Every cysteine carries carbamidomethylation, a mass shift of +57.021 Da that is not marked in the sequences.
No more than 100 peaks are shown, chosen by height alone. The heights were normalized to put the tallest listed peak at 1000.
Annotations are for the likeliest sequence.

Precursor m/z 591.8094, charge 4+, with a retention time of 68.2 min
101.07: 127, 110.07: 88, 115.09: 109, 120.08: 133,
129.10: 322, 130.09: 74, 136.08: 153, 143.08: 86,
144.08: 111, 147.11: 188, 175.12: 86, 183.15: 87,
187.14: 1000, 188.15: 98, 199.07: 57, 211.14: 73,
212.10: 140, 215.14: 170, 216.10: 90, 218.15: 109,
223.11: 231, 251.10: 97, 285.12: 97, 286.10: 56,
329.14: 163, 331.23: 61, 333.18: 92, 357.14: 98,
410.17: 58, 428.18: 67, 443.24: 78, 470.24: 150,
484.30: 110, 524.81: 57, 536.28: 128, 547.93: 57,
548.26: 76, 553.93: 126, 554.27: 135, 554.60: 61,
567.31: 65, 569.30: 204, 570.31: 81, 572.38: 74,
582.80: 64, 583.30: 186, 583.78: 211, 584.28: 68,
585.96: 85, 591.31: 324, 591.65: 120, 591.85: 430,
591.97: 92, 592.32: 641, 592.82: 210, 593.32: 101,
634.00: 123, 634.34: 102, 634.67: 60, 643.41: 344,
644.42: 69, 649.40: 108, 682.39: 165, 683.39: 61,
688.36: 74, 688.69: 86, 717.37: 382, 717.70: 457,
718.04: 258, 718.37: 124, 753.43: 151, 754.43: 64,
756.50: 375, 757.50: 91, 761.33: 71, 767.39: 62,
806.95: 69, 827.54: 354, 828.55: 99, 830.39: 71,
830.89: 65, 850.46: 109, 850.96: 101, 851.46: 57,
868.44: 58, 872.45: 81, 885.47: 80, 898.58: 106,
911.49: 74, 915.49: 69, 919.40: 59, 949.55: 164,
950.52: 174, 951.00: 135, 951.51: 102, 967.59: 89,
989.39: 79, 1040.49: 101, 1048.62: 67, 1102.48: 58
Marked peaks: 175.12: y1 +R; 649.40: y5; 949.55: y8 +GDK; 1048.62: y9 +V; 524.81: y9^2; 806.95: y14^2; 850.46: y15^2 +S; 567.31: y15^3; 634.00: y17^3 +AE; 688.36: y18^3 +Y; 717.37: y19^3 +S; 215.14: b2 +TI; 187.14: a2; 101.07: imm Q; 110.07: imm H; 120.08: imm F; 136.08: imm Y; 188.15: a2+i; 634.34: y17^3+i; 634.67: y17^3+2i; 688.69: y18^3+i; 717.70: y19^3+i; 718.04: y19^3+2i; 718.37: y19^3+3i; 850.96: y15^2+i; 851.46: y15^2+2i
Peptide: TISYAESHDQALVGDKTIIFR [almost certain]
Modified residues: none
Calculated mass: 2363.2121 Da
Share of listed intensity explained: 31%
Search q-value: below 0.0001
Neutral mass: 2363.208 Da
Stretches of unproven order: T1-I2, A5-E6, H8-L12, G14-K16, T17-F20

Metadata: The study asks how gut Bacteroides and Parabacteroides hosts adapt to persistent phage infection (crAss-like and other phages), allowing phage and host to coexist. Four phage-host pairs were serially co-cultured with phage, or without phage as controls, for 5 days in FAB medium, with 4 biological replicates each. Cell pellets and culture supernatants were collected at mid-log phase on day 5 for proteomics. Peptides were generated by digestion with trypsin. Acquisition details: instrument Orbitrap Exploris 480, fragmentation HCD.